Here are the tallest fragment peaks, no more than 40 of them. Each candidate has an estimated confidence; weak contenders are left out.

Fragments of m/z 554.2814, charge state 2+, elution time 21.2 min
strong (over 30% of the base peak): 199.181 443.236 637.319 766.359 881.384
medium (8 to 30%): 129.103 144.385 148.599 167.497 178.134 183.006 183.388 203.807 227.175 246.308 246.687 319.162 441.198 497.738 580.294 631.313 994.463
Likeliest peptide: IIDEGHPGNR
Posterior probability: 0.99
Monoisotopic mass: 1106.5469 Da
Mass error: +1.2 ppm
Bond coverage: 6 of 9
Species: Entamoeba histolytica
Residues the ladder does not order: P7-R10
Peak identities:
y4	443.236
y5 +H	580.294
y6 +G	637.319
y6++	319.162
y7 +E	766.359
y8 +D	881.384
y8++	441.198
y9 +I	994.463
y9++	497.738
b2 +II	227.175
a2	199.181

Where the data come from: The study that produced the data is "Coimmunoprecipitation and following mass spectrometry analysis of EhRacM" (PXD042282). The analysed material came from Entamoeba histolytica HM-1:IMSS. Sample details: strain: HM-1:IMSS; material: trophozoites; genotype: HA-EhRacM overexpression; treatment: DSP crosslinking; medium: BIS medium; extract: anti-HA co-immunoprecipitation eluate. The peptides result from digestion with trypsin. Acquisition instrument: Orbitrap Fusion Lumos.